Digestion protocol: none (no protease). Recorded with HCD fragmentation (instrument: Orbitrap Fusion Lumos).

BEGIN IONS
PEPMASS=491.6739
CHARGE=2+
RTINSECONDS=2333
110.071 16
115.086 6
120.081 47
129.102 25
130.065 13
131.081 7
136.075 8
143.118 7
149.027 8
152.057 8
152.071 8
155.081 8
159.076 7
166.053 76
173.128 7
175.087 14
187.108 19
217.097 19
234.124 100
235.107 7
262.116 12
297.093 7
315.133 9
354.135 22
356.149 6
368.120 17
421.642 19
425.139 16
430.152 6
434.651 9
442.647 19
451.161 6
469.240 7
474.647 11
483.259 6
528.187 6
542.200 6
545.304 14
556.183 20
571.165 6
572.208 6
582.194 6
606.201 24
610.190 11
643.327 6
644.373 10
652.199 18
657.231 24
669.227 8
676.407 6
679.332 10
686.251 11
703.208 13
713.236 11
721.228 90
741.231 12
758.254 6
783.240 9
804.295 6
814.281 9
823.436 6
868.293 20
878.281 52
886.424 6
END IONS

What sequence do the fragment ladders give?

Precursor (2+) at m/z 491.6739: neutral mass 981.333 Da.

y series, read from the C-terminus, starting from water plus a proton (19.018):
y1 166.053: +147.035 = M(+15.99)
y2 297.093: +131.040 = M
y? 606.201: +309.108 = residues not identified by this step
y? 721.228: +115.027 = D
y? 868.293: +147.065 = F
MH+ minus the last y ion: 114.05 = N

We read the b series from the N-terminus, starting from a proton (1.007):
b2 262.116: +261.109 = a gap that fits F + N (order open)
b? 686.251: +424.135 = residues not identified by this step
Step from the final b ion to the whole peptide (MH+ - H2O): 278.08 = a gap that fits D + Y, or M + M(+15.99) (order open)

Result: NFD[309.108 Da]MM[Oxidation], incomplete where a mass is shown.

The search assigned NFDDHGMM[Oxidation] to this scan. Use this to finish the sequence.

DHG weighs 309.107, for the gap of 309.108.
Total: 981.332 Da calculated, 981.333 Da from the precursor.

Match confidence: 0.99
Fragment assignments: 234.124 a2, 721.228 y6, 166.053 y1, 120.081 imm F, 606.201 y5, 657.231 y6-CH4SO, 868.293 y7, 368.120 int(DDH), 110.071 imm H, 425.139 int(DDHG), 262.116 b2, 686.251 b6, 434.651 y7++, 669.227 b6-NH3, 297.093 y2, 542.200 y5-CH4SO, 804.295 y7-CH4SO